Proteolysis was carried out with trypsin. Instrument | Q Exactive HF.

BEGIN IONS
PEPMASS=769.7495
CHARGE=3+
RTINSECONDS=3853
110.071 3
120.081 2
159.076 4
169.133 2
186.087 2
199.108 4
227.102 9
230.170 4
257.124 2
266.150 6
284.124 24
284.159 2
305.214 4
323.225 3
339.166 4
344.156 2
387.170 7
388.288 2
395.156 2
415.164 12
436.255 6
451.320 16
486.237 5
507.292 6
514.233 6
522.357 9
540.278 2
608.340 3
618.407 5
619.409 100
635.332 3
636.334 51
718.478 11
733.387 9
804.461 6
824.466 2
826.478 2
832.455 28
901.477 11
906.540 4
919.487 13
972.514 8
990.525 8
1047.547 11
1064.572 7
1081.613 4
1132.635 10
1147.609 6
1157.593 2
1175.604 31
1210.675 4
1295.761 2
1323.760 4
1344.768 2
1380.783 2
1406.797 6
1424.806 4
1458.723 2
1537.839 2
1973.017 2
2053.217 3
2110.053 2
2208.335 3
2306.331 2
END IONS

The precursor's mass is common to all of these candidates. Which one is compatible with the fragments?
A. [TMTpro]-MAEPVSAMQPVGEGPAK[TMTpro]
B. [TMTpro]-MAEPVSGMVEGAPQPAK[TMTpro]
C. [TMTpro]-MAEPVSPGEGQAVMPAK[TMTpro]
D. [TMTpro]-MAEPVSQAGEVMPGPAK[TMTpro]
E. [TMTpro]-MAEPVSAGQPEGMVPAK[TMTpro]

E, peptide [TMTpro]-MAEPVSAGQPEGMVPAK[TMTpro]. Matching b and y ions: 10 for A, 9 for B, 10 for C, 12 for D and 16 for E.

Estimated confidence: 99%
Assigned peaks:
159.076  internal SA
186.087  internal GQ
199.108  internal EP-CO
227.102  internal EP
257.124  internal AGQ
266.150  internal PVS-H2O
284.124  internal PEG
284.159  internal PVS
305.214  cleaved tag
344.156  internal SAGQ
415.164  internal PEGM
436.255  b1
451.320  y1
507.292  b2
514.233  internal PEGMV
522.357  y2
540.278  internal PVSAGQ
608.340  a3
619.409  y3
636.334  b3
718.478  y4
733.387  b4
804.461  a5
832.455  b5
901.477  b6-H2O
906.540  y6
919.487  b6
972.514  b7-H2O
990.525  b7
1047.547  b8
1132.635  y8
1147.609  a9
1157.593  b9-H2O
1175.604  b9
1458.723  b12